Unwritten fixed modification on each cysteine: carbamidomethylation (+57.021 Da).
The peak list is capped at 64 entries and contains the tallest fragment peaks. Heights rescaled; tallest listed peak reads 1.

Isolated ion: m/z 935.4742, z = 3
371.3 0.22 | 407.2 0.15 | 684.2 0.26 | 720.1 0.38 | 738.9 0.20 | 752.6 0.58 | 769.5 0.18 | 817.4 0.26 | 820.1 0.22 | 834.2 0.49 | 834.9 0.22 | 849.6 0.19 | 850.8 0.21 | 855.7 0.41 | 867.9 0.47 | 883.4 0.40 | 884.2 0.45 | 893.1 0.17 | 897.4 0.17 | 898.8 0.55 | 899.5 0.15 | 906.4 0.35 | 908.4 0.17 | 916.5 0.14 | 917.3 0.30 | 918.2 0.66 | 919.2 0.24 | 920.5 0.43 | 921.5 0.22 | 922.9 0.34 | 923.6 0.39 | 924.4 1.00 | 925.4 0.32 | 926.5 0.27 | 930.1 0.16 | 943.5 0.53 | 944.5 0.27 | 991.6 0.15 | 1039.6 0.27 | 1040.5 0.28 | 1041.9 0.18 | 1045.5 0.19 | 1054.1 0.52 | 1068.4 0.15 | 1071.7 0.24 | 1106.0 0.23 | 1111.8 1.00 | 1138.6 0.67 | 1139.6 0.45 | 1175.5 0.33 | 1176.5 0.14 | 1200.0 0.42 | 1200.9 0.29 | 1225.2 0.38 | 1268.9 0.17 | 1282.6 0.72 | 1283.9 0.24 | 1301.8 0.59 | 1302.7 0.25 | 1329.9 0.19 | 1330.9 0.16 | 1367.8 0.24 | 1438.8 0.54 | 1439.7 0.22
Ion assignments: 407.2 is y3 +PYK | 924.4 is y9 | 1039.6 is y10 +D | 1138.6 is y11 +V | 1301.8 is y12 +Y | 1438.8 is y13 +H | 720.1 is y13²⁺ | 769.5 is y14²⁺ +V | 1175.5 is y21²⁺ | 1282.6 is y23²⁺ +DV | 943.5 is b8 | 1071.7 is b9 +K | 684.2 is b12²⁺ +PVV | 752.6 is b13²⁺ +H | 834.2 is b14²⁺ +Y | 883.4 is b15²⁺ +V | 1106.0 is b20²⁺ | 1200.0 is b22²⁺ +TS | 1329.9 is b24²⁺ +PY | 1068.4 is b19-H2O²⁺ | 925.4 is y9 13C | 944.5 is b8 13C | 1139.6 is y11 13C | 1302.7 is y12 13C | 1439.7 is y13 13C
Proposed sequence: LKDVKDEDKPVVHYVDGQSGTSPYK
Match confidence: 99%
Elemental formula: C124H194N32O42 | Bond coverage: 13 of 24 | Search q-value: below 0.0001 | Order not fixed by the main ion series: L1-K2, D3-V4, K5-D8, P10-V11, G17-G20, T21-S22, P23-Y24

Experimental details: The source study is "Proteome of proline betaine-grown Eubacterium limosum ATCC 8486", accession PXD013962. Species of origin: Eubacterium limosum. Sample conditions: strain: ATCC 8486; material: cells; medium: defined medium with 50 mM proline betaine; treatment: growth substrate proline betaine. The proteins were cleaved with trypsin. The spectra were recorded on Orbitrap Fusion. The fragment scans are low resolution (about ±0.5 m/z).